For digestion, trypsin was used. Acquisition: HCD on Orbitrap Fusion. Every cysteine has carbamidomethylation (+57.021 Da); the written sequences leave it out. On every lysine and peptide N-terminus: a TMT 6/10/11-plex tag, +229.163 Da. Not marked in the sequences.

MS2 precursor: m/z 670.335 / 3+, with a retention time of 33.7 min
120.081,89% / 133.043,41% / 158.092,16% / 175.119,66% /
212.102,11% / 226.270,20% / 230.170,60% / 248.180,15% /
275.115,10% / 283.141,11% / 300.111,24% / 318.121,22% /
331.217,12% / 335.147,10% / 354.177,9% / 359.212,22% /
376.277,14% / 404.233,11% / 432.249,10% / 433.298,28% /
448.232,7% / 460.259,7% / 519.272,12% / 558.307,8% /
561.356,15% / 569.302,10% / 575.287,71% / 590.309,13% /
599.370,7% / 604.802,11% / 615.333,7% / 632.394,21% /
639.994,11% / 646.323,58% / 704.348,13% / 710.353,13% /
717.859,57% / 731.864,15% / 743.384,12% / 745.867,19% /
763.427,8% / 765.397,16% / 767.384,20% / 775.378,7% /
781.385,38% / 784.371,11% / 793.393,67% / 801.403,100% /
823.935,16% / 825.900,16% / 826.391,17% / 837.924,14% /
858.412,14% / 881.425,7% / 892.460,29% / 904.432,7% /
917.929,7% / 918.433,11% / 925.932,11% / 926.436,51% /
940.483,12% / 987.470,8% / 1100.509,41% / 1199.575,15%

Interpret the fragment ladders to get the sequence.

The neutral mass calculated from the precursor m/z 670.335 and charge 3+ is 2007.983 Da.

y-ion series, C-terminus onward, starting at 19.018 (water plus a proton):
y1 175.119: +156.101 = R
y2 335.147: +160.028 = C(+57.02)
y3 448.232: +113.085 = L/I
y4 519.272: +71.040 = A
y5 590.309: +71.037 = A
y6 704.348: +114.039 = N
y7 801.403: +97.055 = P
Mass difference, last y ion to MH+: 1207.59 = an open gap

b series | from N-terminus | start H+ (1.007):
b1 359.212: +358.205 = E with the terminal +229.16
b2 460.259: +101.047 = T
b3 575.287: +115.028 = D
b4 646.323: +71.036 = A
b5 793.393: +147.070 = F
b6 892.460: +99.067 = V

Across the two ladders, b 892.460 to the complement of y 801.403: 316.13 = perhaps C(+57.02) + R (order unknown)

Together the steps give ETDAFV<gap 316.13>PNAALCR, with each open stretch written as its mass. Any L could be I.

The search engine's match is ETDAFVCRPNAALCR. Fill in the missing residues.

The gap of 316.13 is C[Carbamidomethyl]R, calculated 316.132.
Whole peptide: calculated 2007.982 Da, measured 2007.983.

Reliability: 0.99
Labelled peaks: {"y1": 175.12, "y2": 335.15, "y3": 448.23, "y4": 519.27, "y5": 590.31, "y6": 704.35, "y7": 801.40, "y12^2": 717.86, "y13^2": 775.38, "y14^2": 825.90, "b1": 359.21, "b2": 460.26, "b3": 575.29, "b4": 646.32, "b5": 793.39, "b6": 892.46, "b8^2": 604.80, "b10^2": 710.35, "b11^2": 745.87, "b12^2": 781.39, "b13^2": 837.92, "b14^2": 917.93, "y1-NH3": 158.09, "y2-NH3": 318.12, "y7-NH3": 784.37, "y8-NH3": 940.48, "y9-NH3": 1100.51, "y10-NH3": 1199.58, "a1": 331.22, "a5": 765.40, "int. PN": 212.10, "int. PNA": 283.14, "int. PNAA": 354.18, "immonium F": 120.08, "immonium C(cam)": 133.04, "cleaved tag": 230.17, "b14^2 iso1": 918.43}